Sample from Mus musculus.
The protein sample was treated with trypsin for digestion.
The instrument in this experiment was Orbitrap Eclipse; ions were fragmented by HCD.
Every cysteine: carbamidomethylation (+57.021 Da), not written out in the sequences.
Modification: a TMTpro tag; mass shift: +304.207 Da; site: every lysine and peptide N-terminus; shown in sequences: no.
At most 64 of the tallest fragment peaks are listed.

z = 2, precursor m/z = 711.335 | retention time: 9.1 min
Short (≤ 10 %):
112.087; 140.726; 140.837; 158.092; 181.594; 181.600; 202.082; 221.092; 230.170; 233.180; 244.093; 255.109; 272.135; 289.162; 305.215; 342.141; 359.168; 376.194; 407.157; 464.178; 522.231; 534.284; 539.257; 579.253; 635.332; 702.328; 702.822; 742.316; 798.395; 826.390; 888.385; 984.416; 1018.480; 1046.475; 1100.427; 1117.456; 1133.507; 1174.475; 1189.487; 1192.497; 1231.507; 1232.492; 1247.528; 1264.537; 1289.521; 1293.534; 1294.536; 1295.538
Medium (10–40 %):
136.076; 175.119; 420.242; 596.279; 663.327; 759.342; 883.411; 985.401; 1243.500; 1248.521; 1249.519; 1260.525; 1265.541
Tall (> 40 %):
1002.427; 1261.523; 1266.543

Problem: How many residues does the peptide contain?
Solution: It contains 9 residues.

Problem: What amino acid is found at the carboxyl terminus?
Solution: It is arginine (R).

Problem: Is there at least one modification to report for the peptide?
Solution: Nope.

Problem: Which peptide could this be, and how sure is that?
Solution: {"DNEYGYSNR": "99%"}

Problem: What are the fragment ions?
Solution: y8 1002.427, y6 759.342, b5 883.411, Y immonium 136.076, y1 175.119, b3 663.327, b1 420.242, y5 596.279, y8-NH3 985.401, b4 826.390, y2-NH3 272.135, precursor-NH3 2+ 702.822, b6 1046.475, b2 534.284, y3-NH3 359.168, y3 376.194, y7 888.385, y1-NH3 158.092, a3 635.332, y6-NH3 742.316, precursor-H2O 2+ 702.328, a6 1018.480, y4 539.257, y2 289.162, a4 798.395, int(NE) 244.093, y8-H2O 984.416, cleaved tag 305.215, int(YG) 221.092, y4-NH3 522.231, int(NEYG) 464.178, y5-NH3 579.253, int(SN) 202.082, int(NEY) 407.157, R-NH3 immonium 112.087, b7 1133.507

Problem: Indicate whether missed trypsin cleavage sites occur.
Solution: The peptide contains none.

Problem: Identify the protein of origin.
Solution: Glyceraldehyde-3-phosphate dehydrogenase, testis-specific (Gapdhs, Q64467), residues 419 to 427 (shared; other genes: 4).

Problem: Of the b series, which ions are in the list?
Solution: b1, b2, b3, b4, b5, b6 and b7.

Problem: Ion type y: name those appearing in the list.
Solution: y1, y2, y3, y4, y5, y6, y7 and y8.